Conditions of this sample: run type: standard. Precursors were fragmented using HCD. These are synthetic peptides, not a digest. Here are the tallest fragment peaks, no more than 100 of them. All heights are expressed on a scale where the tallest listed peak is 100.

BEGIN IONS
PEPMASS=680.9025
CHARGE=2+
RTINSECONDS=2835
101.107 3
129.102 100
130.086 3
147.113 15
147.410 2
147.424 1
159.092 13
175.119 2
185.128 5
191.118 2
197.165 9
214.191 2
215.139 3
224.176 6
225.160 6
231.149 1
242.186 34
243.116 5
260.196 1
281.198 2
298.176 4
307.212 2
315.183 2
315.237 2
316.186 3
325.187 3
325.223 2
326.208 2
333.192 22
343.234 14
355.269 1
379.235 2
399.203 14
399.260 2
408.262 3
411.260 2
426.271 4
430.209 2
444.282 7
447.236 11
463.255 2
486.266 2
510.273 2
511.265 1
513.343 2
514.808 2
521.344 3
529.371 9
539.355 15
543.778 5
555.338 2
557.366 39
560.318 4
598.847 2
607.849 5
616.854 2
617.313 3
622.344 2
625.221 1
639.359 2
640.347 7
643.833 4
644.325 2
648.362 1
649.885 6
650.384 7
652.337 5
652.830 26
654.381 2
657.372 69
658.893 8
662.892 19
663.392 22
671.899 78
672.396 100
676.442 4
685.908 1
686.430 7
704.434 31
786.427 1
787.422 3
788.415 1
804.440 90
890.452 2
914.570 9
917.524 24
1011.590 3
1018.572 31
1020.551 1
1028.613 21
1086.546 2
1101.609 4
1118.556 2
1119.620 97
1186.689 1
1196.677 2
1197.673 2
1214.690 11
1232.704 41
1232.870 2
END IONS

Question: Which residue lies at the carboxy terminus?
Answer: Lysine (K)

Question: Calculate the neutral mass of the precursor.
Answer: Take the m/z, subtract 1.00728, multiply what remains by 2, and you get 1359.790 Da.

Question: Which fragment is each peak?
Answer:
a1+: 101.107
y1-H2O+: 129.102
y1-NH3+: 130.086
y1+: 147.113
immonium W: 159.092
a2+: 214.191
internal LT: 215.139
b2-H2O+: 224.176
b2-NH3+: 225.160
b2+: 242.186
internal LTT-H2O: 298.176
y2-H2O+: 315.183
a3+: 315.237
internal LTT: 316.186
internal PLN: 325.187
b3-H2O+: 325.223
b3-NH3+: 326.208
y2+: 333.192
b3+: 343.234
b4-H2O+: 426.271
y3-NH3+: 430.209
b4+: 444.282
y3+: 447.236
internal TTIF: 463.255
internal PLNW: 511.265
b9++: 514.808
a5+: 529.371
b5-H2O+: 539.355
b5+: 557.366
y4+: 560.318
b10-H2O++: 598.847
b10++: 607.849
y10++: 616.854
y5-NH3+: 640.347
y5+: 657.372
prec-H2O++: 671.899
prec-NH3++: 672.396
a6+: 676.442
b6-H2O+: 686.430
b6+: 704.434
y6+: 804.440
b8+: 914.570
y7+: 917.524
b9-NH3+: 1011.590
y8+: 1018.572
b9+: 1028.613
y9-H2O+: 1101.609
y9+: 1119.620
b10-H2O+: 1196.677
b10-NH3+: 1197.673
b10+: 1214.690
y10+: 1232.704

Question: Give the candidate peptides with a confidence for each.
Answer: KLTTIFPLNWK
Match confidence: high, 99%
Other candidates: nothing close